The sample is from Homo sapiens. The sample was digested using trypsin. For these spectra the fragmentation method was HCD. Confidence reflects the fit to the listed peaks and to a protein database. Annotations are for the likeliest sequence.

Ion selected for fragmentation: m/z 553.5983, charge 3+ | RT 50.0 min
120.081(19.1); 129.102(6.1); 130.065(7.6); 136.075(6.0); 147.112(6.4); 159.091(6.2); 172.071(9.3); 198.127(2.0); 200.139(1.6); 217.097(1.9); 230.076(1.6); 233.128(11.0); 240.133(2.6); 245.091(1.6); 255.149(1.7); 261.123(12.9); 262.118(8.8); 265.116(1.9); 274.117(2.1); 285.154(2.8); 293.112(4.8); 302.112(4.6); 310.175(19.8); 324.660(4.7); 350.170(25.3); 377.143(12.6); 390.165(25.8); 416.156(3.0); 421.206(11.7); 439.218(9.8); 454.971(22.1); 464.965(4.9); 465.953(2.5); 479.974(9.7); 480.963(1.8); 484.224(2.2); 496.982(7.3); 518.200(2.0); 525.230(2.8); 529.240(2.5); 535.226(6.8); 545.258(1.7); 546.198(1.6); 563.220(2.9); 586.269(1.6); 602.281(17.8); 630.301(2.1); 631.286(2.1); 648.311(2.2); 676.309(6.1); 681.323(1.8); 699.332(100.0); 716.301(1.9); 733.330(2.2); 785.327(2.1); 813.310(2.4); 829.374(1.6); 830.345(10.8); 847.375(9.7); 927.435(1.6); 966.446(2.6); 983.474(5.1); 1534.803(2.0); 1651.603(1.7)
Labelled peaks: 120.08 is imm. F, 129.10 is y1-H2O, 136.08 is imm. Y, 147.11 is y1, 159.09 is imm. W, 172.07 is internal GN, 230.08 is internal ND, 233.13 is internal PY-CO, 245.09 is b2-NH3, 261.12 is internal PY, 262.12 is b2, 265.12 is internal YE-CO, 274.12 is internal DW-CO, 285.15 is internal LGN, 293.11 is internal YE, 302.11 is internal DW, 310.18 is y2, 350.17 is y5(2+), 377.14 is b3, 390.17 is internal PYE, 416.16 is internal NDW, 421.21 is y3-H2O, 439.22 is y3, 529.24 is internal NDWL, 535.23 is a4, 546.20 is b4-NH3, 563.22 is b4, 602.28 is y4, 648.31 is a5, 676.31 is b5, 681.32 is y5-H2O, 699.33 is y5, 716.30 is b6-NH3, 733.33 is b6, 830.35 is b7-NH3, 847.38 is b7, 966.45 is y8-NH3, 983.47 is y8
Proposed sequence: FNDWLGNLPYEYK (prob. 0.99)
Monoisotopic mass: 1657.7777 Da
Intensity explained: 80%
Taxon: Homo sapiens
Precursor neutral mass: 1657.773 Da
Residues the ladder does not order: F1-N2